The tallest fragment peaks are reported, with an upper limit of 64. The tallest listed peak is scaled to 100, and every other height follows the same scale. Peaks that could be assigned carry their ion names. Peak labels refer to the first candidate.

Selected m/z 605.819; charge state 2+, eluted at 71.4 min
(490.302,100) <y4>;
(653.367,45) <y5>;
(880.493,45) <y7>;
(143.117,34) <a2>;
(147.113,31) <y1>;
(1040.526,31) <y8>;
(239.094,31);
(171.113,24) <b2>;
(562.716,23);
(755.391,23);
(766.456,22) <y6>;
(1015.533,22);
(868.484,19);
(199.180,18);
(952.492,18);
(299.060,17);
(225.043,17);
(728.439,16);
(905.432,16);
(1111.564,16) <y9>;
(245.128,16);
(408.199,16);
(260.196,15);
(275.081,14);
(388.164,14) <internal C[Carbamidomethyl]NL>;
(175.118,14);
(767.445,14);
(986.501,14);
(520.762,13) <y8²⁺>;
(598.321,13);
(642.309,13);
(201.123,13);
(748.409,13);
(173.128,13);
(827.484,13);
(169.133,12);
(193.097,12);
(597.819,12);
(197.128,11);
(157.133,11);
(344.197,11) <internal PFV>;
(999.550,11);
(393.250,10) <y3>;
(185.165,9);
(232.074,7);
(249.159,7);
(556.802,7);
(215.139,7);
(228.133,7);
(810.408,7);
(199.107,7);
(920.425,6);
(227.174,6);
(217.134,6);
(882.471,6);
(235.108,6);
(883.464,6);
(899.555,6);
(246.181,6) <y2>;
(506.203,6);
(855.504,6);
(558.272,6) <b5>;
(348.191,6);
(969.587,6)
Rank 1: VAC[Carbamidomethyl]NLYPFVK (high)
Modified residues: carbamidomethylation on C3
Formula: C57H87N13O14S
Monoisotopic mass: 1209.6216 Da
Intensity explained: 41%
Protein match: Bifunctional purine biosynthesis protein ATIC (ATIC, P31939)
Position in protein: 99-108
Taxon: Homo sapiens
Order not shown by the fragments: none

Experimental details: The sample material stems from Homo sapiens. Conditions of this sample: strain: NB4; material: cells; medium: RPMI-1640; method: label-free nanoLC-MS/MS, Q Exactive, Top10 HCD. The technique used to fragment the peptides was HCD.